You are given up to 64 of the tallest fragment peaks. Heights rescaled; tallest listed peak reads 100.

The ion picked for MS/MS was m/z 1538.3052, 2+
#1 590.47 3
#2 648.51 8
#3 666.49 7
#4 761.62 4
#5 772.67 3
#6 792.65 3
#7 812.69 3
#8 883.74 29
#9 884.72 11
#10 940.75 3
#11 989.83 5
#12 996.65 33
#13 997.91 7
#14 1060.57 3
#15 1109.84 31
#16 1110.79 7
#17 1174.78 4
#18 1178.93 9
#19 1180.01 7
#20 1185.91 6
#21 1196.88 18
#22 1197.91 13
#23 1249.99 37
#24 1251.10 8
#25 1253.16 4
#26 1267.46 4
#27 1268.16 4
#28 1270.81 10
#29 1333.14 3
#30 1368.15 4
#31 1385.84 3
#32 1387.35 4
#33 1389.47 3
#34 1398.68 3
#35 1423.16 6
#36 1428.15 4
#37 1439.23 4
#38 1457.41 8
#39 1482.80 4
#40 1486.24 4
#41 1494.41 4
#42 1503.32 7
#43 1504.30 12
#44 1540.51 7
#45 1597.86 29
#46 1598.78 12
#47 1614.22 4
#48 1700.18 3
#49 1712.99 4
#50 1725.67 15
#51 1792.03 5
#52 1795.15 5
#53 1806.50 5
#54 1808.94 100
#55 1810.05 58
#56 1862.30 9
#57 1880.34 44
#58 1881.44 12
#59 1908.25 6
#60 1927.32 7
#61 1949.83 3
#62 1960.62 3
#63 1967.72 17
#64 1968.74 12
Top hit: (+57.02)-TVLLSIQALLSAPNPDDPLANDVAEQWK
Conf.: possible, 40%
Peak assignments: y16 = 1808.94, y16 iso1 = 1810.05, b12-H2O = 1249.99, b9 = 996.65, b10 = 1109.84, b8 = 883.74, y14 = 1597.86, b11 = 1196.88, b11 iso1 = 1197.91, y14 iso1 = 1598.78, b8 iso1 = 884.72, y11 = 1270.81, b11-H2O = 1178.93, b12-H2O iso1 = 1251.10, b11-H2O iso1 = 1180.01, b6-H2O = 666.49, b10 iso1 = 1110.79, y16-NH3 = 1792.03, y13-H2O = 1482.80, y17 2+ = 940.75, y4 = 590.47, y9 = 1060.57, b7 = 812.69, y12 = 1385.84

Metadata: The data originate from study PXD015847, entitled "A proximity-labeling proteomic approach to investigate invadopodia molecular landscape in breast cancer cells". The analysed material came from Homo sapiens. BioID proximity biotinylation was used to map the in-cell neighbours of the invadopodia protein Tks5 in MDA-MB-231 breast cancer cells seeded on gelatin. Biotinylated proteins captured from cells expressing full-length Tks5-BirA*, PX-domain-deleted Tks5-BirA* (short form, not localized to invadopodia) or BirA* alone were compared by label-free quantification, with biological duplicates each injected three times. Enzyme: trypsin. Instrument of acquisition: LTQ Orbitrap Velos. Expect fragment mass errors of up to 0.5 m/z.